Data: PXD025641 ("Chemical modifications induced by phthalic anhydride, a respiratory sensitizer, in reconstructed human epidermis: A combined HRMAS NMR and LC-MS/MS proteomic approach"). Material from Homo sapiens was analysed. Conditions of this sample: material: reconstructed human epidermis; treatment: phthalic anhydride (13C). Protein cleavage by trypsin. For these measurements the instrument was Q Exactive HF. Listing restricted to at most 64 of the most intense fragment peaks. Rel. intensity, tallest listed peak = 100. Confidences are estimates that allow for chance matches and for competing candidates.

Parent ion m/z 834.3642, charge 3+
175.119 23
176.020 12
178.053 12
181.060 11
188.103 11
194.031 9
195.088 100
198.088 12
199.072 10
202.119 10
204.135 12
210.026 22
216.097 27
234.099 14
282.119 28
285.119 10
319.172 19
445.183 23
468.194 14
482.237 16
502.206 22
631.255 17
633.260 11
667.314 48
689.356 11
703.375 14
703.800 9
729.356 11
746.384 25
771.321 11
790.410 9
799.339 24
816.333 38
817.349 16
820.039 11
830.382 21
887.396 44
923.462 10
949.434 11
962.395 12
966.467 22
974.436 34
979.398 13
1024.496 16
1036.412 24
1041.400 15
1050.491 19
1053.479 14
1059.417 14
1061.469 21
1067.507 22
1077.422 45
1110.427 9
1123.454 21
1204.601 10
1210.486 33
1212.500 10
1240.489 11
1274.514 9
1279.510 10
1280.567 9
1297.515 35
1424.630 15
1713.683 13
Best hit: HGSYGPAEYDYGHTGYGPSGGSR(cit)K - 0.65
Precursor neutral mass: 2500.071 Da
Identified fragments:
175.119 23 ?
176.020 12 ?
178.053 12 ?
181.060 11 ?
188.103 11 ?
194.031 9 ?
195.088 100 b2+
198.088 12 ?
199.072 10 ?
202.119 10 ?
204.135 12 ?
210.026 22 ?
216.097 27 ?
234.099 14 ?
282.119 28 b3+
285.119 10 ?
319.172 19 ?
445.183 23 b4+
468.194 14 ?
482.237 16 ?
502.206 22 b5+
631.255 17 ?
633.260 11 ?
667.314 48 ?
689.356 11 y7+
703.375 14 ?
703.800 9 ?
729.356 11 y8-NH3+
746.384 25 y8+
771.321 11 ?
790.410 9 ?
799.339 24 b8+
816.333 38 ?
817.349 16 ?
820.039 11 ?
830.382 21 ?
887.396 44 ?
923.462 10 ?
949.434 11 y10-NH3+
962.395 12 b9+
966.467 22 y10+
974.436 34 ?
979.398 13 ?
1024.496 16 ?
1036.412 24 ?
1041.400 15 ?
1050.491 19 y11-NH3+
1053.479 14 ?
1059.417 14 b10-H2O+
1061.469 21 ?
1067.507 22 y11+
1077.422 45 b10+
1110.427 9 ?
1123.454 21 ?
1204.601 10 ?
1210.486 33 ?
1212.500 10 a11+
1240.489 11 b11+
1274.514 9 ?
1279.510 10 b12-H2O+
1280.567 9 ?
1297.515 35 b12+
1424.630 15 y14+
1713.683 13 ?